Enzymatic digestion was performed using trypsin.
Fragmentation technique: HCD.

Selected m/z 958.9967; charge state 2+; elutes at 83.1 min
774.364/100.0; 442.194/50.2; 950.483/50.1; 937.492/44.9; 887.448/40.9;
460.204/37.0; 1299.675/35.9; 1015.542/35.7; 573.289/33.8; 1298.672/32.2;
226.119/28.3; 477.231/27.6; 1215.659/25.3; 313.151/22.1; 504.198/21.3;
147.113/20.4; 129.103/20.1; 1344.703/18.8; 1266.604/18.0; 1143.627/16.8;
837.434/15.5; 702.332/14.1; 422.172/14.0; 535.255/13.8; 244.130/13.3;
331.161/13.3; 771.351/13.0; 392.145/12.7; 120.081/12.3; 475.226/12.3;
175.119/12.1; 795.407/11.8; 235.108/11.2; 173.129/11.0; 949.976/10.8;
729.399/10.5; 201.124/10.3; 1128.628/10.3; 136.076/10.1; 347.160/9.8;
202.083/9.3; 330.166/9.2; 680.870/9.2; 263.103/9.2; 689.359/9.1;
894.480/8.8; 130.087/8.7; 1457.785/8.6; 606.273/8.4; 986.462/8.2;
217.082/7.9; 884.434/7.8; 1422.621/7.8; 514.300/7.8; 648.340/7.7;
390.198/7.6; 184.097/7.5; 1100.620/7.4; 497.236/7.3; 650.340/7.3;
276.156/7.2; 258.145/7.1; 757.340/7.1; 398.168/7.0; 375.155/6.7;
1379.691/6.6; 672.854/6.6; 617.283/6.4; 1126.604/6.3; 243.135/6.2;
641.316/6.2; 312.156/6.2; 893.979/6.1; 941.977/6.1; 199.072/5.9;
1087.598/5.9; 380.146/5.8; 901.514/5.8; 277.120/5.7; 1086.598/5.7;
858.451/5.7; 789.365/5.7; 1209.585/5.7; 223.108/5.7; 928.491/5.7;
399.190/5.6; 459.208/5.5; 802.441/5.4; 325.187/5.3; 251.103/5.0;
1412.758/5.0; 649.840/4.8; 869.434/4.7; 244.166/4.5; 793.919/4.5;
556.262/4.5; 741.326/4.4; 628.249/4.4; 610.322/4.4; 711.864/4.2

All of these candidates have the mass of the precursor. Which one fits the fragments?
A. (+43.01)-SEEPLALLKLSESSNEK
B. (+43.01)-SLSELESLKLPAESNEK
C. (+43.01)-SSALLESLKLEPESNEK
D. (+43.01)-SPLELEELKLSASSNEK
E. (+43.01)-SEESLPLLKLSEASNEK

B. The b and y ion matches total 5 for A, 24 for B, 6 for C, 5 for D and 5 for E.

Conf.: almost certain, 99%
Peaks accounted for:
y1	147.113
y2	276.156
y3	390.198
y4	477.231
y5	606.273
y7	774.364
y8	887.448
y9	1015.542
y10	1128.628
y11	1215.659
y12	1344.703
y12++	672.854
y13	1457.785
y13++	729.399
y14++	793.919
y15++	837.434
y16++	893.979
b2	244.130
b3	331.161
b4	460.204
b5	573.289
b6	702.332
b7	789.365
b10	1143.627
y1-H2O	129.103
y1-NH3	130.087
y2-H2O	258.145
y7-NH3	757.340
y8-H2O	869.434
b2-H2O	226.119
b3-H2O	313.151
b4-H2O	442.194
b7-H2O	771.351
b8-H2O	884.434
b10-NH3	1126.604
parent-NH3++	950.483
int LS-CO	173.129
int SE-H2O	199.072
int LS	201.124
int SN	202.083
int SE	217.082
int EL	243.135
int LSE-H2O	312.156
int LSE	330.166
int SELE	459.208
y16++ isotope	894.480